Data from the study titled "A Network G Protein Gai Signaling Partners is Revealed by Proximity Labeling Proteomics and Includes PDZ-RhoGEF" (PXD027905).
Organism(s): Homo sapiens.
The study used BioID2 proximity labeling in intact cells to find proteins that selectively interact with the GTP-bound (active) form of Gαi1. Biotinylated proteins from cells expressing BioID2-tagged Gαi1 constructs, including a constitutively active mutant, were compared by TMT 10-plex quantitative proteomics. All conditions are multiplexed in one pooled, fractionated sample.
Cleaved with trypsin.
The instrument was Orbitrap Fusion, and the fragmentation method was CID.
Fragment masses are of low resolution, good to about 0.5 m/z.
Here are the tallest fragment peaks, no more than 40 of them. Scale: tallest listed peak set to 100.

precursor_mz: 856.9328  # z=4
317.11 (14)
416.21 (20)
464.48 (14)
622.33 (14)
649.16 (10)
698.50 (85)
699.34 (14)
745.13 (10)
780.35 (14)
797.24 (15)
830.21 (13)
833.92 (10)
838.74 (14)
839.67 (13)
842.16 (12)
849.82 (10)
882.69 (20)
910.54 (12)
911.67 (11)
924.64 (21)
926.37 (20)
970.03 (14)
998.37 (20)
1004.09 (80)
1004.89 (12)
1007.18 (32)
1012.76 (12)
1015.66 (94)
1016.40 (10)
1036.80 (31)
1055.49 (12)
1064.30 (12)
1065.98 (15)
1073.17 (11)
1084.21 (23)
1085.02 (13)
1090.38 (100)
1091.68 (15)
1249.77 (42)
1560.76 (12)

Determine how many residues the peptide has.
Its length is 28 residues.

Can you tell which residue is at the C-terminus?
R, arginine.

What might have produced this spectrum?
[+229.1629]-SVPSGNRPQQDQQGRPLSVQQQMMQQSR
Chance of being right: 99%

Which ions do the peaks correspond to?
| m/z | ion |
|---|---|
| 649.16 | y5 |
| 780.35 | y6 |
| 1560.76 | y13 |
| 1015.66 | y17²⁺ |
| 1073.17 | y18²⁺ |
| 1249.77 | y21²⁺ |
| 1004.09 | y26³⁺ |
| 317.11 | b1 |
| 416.21 | b2 |
| 464.48 | b7²⁺ |
| 698.50 | b11²⁺ |
| 622.33 | b15³⁺ |
| 797.24 | b20³⁺ |
| 882.69 | b22³⁺ |
| 926.37 | b23³⁺ |
| 970.03 | b24³⁺ |
| 1012.76 | b25³⁺ |
| 1055.49 | b26³⁺ |
| 1084.21 | b27³⁺ |
| 910.54 | b7-NH3 |
| 1036.80 | y27³⁺ or y8 |

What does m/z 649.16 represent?
That peak, m/z 649.16, is y5: the last 5 residues (MQQSR), charge 1+.

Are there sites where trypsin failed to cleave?
Missed cleavages: none.

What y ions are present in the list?
y5, y6, y13, y17, y18, y21 and y26.

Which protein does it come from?
Trinucleotide repeat-containing gene 6A protein (TNRC6A, Q8NDV7), residues 1431 to 1458.